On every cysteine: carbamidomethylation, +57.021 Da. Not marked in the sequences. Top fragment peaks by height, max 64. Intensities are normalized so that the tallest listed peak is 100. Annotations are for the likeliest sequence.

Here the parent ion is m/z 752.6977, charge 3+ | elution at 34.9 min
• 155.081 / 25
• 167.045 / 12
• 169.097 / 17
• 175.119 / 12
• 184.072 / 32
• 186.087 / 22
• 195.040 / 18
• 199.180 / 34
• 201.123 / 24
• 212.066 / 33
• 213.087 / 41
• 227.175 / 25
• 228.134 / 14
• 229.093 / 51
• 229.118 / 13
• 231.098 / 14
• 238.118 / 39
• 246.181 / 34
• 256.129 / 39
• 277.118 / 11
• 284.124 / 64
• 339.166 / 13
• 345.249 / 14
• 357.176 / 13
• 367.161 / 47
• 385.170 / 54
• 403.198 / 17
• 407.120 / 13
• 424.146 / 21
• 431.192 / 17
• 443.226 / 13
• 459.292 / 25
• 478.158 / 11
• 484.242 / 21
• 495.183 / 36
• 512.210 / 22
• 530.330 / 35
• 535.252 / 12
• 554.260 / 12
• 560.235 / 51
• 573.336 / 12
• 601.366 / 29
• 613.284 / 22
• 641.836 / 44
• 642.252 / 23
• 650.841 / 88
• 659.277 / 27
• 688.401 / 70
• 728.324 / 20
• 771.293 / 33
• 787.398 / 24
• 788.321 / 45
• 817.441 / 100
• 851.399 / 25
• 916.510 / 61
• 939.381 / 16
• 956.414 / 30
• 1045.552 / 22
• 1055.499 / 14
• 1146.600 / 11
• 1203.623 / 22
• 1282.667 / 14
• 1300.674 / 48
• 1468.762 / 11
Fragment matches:
y2 246.18
y3 345.25
y4 459.29
y5 530.33
y6 601.37
y7 688.40
y8 817.44
y9 916.51
y10 1045.55
y11 1146.60
y12 1203.62
y13 1300.67
y13²⁺ 650.84
y15 1468.76
b2 229.09
b5 512.21
b6 659.28
b7 788.32
b9 956.41
y13-H2O 1282.67
y13-H2O²⁺ 641.84
b2-NH3 212.07
b4-NH3 424.15
b5-NH3 495.18
b6-NH3 642.25
b7-NH3 771.29
b9-NH3 939.38
int PG 155.08
int PA 169.10
int AN 186.09
int EV-CO 201.12
int PD 213.09
int EV 229.12
int TE 231.10
int PGT-H2O 238.12
int PGT 256.13
int FE 277.12
int PDA 284.12
int PGTE 385.17
int PDAF 431.19
int PGTEV 484.24
int PDAFE 560.24
int PGTEVE 613.28
Likeliest peptide: NNPDAFEPAPGTEVESAANVVK
Match confidence: confident, 99%
Lower-ranked matches: none in contention
Modified residues: none | Molecular formula: C97H150N26O36 | Monoisotopic mass: 2255.0706 Da | Precursor error: +0.3 ppm | Cleavages seen: 16 of 21 | Protein: Oxaloacetate decarboxylase 2, subunit alpha (VSAL_I0639, B6EGA9) | Protein positions: 452-473 | Measured neutral mass: 2255.071 Da | Order not shown by the fragments: P3-A5, P8-A9, V21-K22

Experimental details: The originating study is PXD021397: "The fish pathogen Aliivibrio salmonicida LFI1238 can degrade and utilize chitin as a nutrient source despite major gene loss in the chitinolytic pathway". Material from Aliivibrio salmonicida LFI1238 was analysed. Proteolytic enzyme: trypsin. Measured on Q Exactive (HCD).